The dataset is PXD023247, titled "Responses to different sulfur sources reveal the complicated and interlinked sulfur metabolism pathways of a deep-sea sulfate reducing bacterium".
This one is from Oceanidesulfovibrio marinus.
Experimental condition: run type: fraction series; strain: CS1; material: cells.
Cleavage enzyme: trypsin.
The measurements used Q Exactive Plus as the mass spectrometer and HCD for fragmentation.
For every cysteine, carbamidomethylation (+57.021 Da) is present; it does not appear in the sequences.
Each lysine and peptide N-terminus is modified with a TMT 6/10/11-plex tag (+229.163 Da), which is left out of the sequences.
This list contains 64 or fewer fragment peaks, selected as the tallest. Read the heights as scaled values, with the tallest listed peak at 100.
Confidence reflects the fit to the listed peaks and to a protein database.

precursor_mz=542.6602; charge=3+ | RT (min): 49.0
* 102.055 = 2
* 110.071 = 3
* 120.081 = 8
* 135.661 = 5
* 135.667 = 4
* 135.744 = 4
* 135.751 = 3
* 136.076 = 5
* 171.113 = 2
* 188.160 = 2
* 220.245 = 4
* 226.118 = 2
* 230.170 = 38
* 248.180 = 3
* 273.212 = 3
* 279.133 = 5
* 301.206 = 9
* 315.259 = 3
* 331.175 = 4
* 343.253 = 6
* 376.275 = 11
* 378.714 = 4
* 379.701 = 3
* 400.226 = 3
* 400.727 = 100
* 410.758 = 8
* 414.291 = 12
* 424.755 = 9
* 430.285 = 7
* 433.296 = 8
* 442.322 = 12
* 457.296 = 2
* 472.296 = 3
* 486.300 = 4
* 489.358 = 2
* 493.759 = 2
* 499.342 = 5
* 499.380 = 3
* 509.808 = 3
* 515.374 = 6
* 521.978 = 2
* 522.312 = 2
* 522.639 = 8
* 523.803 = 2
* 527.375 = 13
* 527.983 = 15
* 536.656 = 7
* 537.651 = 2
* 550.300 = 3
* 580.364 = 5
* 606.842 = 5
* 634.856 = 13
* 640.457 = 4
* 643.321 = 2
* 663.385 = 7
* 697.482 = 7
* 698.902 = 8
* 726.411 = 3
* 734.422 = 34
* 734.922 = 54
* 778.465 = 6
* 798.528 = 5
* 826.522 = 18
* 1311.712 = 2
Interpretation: ALLIGEPTFGK with a sodium ion in place of a proton (+21.982 Da) (unlocalised)
Confidence: 0.90
Next best: none close
Observed mass: 1624.959 Da
Marked peaks: 120.081 -> immonium F, 230.170 -> intact tag, 273.212 -> a1, 301.206 -> b1, 376.275 -> y1, 414.291 -> b2, 433.296 -> y2, 493.759 -> y7^2, 499.380 -> a3, 527.375 -> b3, 536.656 -> parent-H2O^3, 550.300 -> y8^2, 580.364 -> y3, 606.842 -> y9^2, 640.457 -> b4, 663.385 -> y10^2, 697.482 -> b5, 778.465 -> y5